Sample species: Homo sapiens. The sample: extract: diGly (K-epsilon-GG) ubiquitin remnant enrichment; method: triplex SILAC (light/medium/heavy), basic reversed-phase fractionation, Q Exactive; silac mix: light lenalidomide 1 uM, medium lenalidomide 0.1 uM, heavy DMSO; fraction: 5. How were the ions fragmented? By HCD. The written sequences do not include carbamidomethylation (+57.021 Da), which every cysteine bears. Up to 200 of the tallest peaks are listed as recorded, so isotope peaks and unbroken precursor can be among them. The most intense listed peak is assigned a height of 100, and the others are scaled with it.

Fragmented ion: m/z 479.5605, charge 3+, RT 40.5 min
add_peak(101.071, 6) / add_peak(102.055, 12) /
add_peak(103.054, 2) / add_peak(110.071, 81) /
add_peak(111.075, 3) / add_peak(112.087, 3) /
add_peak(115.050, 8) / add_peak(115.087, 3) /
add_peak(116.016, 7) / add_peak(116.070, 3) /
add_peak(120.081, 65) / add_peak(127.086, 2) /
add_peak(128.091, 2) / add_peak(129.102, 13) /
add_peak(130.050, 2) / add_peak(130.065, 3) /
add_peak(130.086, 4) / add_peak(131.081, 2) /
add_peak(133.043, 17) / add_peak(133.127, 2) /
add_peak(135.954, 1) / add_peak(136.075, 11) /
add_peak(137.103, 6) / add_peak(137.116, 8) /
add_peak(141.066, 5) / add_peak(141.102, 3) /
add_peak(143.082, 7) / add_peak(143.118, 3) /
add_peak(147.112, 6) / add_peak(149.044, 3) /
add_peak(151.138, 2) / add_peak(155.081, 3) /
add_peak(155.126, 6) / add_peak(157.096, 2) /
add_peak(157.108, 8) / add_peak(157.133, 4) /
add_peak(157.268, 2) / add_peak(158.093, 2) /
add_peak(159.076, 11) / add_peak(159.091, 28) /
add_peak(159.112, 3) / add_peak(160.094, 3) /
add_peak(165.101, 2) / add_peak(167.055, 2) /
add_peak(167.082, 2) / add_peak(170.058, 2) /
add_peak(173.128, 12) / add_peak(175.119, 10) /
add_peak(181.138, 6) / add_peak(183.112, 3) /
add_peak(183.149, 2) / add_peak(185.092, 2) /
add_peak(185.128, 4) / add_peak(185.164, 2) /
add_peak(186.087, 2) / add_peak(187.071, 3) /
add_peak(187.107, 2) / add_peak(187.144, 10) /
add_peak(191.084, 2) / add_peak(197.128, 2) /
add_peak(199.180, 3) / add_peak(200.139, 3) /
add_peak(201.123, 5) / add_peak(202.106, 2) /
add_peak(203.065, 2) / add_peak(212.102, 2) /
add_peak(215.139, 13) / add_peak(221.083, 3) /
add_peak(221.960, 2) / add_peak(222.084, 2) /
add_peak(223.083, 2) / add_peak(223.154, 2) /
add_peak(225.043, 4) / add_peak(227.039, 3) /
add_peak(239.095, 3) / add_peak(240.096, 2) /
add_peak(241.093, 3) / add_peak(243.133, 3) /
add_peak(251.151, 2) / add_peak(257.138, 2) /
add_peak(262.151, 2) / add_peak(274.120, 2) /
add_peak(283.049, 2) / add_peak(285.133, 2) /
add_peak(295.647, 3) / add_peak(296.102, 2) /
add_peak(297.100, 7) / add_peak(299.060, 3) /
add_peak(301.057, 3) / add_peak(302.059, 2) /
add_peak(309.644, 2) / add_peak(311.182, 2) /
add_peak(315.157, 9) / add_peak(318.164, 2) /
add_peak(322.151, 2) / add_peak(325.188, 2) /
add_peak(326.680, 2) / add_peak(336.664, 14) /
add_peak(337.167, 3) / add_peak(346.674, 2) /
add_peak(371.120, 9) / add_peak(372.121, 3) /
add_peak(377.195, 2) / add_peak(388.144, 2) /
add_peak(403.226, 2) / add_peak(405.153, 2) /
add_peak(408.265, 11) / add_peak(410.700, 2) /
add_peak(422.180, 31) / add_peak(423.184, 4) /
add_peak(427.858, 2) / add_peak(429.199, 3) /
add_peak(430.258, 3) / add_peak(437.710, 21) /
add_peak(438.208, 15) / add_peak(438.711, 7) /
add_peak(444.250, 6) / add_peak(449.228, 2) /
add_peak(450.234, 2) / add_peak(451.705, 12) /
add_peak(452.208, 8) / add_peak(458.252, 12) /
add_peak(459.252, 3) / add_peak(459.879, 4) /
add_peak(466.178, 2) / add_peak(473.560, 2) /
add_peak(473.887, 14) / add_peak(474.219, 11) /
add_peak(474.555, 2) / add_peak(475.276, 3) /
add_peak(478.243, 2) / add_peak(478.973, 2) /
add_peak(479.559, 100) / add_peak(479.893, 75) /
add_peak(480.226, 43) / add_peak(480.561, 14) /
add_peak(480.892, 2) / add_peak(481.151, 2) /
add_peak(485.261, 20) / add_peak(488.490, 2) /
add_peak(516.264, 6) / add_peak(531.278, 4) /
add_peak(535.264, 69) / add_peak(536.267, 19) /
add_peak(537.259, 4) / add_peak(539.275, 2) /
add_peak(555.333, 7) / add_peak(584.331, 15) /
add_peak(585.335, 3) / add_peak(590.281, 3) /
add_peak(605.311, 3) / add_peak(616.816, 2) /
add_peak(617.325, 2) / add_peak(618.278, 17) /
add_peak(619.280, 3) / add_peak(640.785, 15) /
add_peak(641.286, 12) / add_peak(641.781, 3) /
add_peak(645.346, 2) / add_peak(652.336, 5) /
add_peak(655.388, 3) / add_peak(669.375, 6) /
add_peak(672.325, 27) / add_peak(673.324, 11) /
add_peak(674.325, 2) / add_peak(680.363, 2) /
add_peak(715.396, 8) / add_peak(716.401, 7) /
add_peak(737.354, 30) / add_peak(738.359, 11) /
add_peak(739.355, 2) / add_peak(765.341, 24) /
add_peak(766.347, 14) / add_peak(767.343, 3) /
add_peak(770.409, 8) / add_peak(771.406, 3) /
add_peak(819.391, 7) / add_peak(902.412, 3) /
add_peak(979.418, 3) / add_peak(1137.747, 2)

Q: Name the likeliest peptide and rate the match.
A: RPGFCFHLCSR (very high)

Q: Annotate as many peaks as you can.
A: 175.119 (y1) | 262.151 (y2) | 422.180 (y3) | 535.264 (y4) | 672.325 (y5) | 336.664 (y5^2) | 819.391 (y6) | 979.418 (y7) | 640.785 (y10^2) | 311.182 (b3) | 458.252 (b4) | 618.278 (b5) | 309.644 (b5^2) | 765.341 (b6) | 902.412 (b7) | 451.705 (b7^2) | 157.108 (y1-H2O) | 158.093 (y1-NH3) | 405.153 (y3-NH3) | 430.258 (a4) | 590.281 (a5) | 737.354 (a6) | 473.560 (precursor-H2O^3) | 473.887 (precursor-NH3^3) | 479.559 (precursor^3) | 127.086 (internal-PG-CO) | 155.081 (internal-PG) | 223.154 (internal-HL-CO) | 251.151 (internal-HL) | 257.138 (internal-FH-CO) | 274.120 (internal-LC) | 285.133 (internal-FH) | 110.071 (immonium H) | 112.087 (immonium R-NH3) | 120.081 (immonium F) | 133.043 (immonium C(cam)) | 111.075 (immonium H+i) | 337.167 (y5^2+i) | 423.184 (y3+i) | 452.208 (b7^2+i) | 459.252 (b4+i) | 474.219 (precursor-NH3^3+i) | 474.555 (precursor-NH3^3+2i) | 479.893 (precursor^3+i) | 480.226 (precursor^3+2i) | 480.561 (precursor^3+3i) | 536.267 (y4+i) | 619.280 (b5+i) | 641.286 (y10^2+i) | 673.324 (y5+i) | 674.325 (y5+2i) | 738.359 (a6+i) | 766.347 (b6+i)

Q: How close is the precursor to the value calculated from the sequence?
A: The expected m/z is 479.5607, making the error -0.3 ppm.